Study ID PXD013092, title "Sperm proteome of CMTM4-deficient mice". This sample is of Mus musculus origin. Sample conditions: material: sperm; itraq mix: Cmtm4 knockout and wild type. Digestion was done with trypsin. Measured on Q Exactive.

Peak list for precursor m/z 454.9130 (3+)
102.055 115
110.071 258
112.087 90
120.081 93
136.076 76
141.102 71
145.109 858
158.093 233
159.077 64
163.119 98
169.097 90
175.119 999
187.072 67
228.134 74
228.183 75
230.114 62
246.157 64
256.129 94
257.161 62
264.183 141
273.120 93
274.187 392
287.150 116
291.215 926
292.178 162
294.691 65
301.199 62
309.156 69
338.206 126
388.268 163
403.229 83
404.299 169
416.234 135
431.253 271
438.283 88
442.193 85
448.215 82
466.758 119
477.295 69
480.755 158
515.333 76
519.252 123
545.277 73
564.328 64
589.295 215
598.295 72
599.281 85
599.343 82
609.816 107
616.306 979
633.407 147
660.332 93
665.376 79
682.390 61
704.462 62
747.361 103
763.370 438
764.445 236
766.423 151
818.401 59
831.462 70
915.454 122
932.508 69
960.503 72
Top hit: (+144.10)-FRPASAGEEVR
Match confidence: very strong
Alternative assignments: -
Modified residues: an iTRAQ 4-plex tag on the N-terminus | Elemental formula: C56[13C]3H95N18[15N]O18 | Share of listed intensity explained: 46% | Bonds covered: 10 of 10 | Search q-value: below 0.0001 | Organism: Mus musculus
Annotation:
y1 +R	175.119
y2 +V	274.187
y3 +E	403.229
y5 +GE	589.295
y6 +A	660.332
y7 +S	747.361
y8 +A	818.401
y9 +P	915.454
b1 +(+144.10)-F	292.178
b7	831.462
b7++	416.234
b8 +E	960.503
b8++	480.755
b9++ +E	545.277
y1-NH3	158.093
y2-NH3	257.161
b2-NH3	431.253
b4-NH3	599.343
a1	264.183
a8	932.508
internal-ASA	230.114
internal-PAS	256.129
Imm-E	102.055
Imm-R-NH3	112.087
Imm-F	120.081
tag ion	145.109